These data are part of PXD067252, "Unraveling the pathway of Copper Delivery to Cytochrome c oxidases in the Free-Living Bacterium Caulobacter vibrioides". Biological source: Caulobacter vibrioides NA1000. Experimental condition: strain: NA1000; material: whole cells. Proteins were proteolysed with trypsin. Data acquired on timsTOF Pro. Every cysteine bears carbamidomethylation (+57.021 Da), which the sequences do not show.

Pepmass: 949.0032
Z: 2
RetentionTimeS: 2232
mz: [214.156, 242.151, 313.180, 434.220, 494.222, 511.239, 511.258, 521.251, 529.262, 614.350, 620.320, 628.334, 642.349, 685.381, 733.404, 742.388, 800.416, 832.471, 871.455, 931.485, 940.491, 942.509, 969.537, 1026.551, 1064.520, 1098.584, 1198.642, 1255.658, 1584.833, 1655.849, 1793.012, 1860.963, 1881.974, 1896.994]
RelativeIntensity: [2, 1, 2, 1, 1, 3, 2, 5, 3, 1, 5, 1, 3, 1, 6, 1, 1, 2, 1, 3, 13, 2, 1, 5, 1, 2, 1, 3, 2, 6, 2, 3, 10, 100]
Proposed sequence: QLATDLGTAGHVIVSGMAR, probability 0.99
Explained intensity: 85%
Bond coverage: 14 of 18
Protein match: DNA recombination-mediator protein A, SMF family (dprA, A0A0H3C9B5)
Protein positions: 134-152
Order not fixed by the main ion series: Q1-L2, G16-R19
Ion assignments: 1896.994 (p); 940.491 (p-NH3++); 1655.849 (y17); 733.404 (y7); 620.320 (y6); 521.251 (y5); 1026.551 (y10); 529.262 (b5); 642.349 (b6); 1255.658 (y13); 511.258 (b5-H2O); 1584.833 (y16); 214.156 (a2); 832.471 (y8); 242.151 (b2); 871.455 (b9); 800.416 (b8); 742.388 (y15++); 969.537 (y9); 628.334 (y13++); 434.220 (y4); 614.350 (a6); 1198.642 (y12)